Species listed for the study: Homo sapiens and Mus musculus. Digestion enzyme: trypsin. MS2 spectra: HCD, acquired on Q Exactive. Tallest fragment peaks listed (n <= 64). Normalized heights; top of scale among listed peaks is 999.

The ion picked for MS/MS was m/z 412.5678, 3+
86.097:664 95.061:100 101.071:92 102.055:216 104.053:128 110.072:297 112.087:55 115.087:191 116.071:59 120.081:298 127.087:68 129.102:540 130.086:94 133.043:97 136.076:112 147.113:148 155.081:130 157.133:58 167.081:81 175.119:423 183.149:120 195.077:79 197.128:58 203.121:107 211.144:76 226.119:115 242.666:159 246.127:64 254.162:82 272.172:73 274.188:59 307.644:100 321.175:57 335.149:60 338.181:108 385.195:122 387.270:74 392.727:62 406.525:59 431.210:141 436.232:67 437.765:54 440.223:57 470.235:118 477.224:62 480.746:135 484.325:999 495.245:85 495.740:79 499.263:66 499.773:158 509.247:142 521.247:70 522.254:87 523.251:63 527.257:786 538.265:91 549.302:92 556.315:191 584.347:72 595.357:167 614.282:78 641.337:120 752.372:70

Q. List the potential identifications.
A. RPSEGPQPLVR 99%

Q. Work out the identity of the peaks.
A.
* 484.325 = y4
* 527.257 = b5
* 86.097 = Imm-L/I
* 175.119 = y1
* 102.055 = Imm-E
* 595.357 = y5-NH3
* 242.666 = y4++
* 509.247 = b5-H2O
* 470.235 = b4
* 101.071 = Imm-Q
* 254.162 = b2
* 387.270 = y3
* 752.372 = b7
* 499.263 = a5
* 274.188 = y2
* 112.087 = Imm-R-NH3

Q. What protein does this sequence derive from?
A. Calmodulin-regulated spectrin-associated protein 1 (CAMSAP1, Q5T5Y3, Homo sapiens), residues 627 to 637.

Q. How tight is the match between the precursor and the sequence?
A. We calculate m/z 412.5667, so the error is +2.7 ppm.

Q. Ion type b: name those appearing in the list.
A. b2, b4, b5 and b7.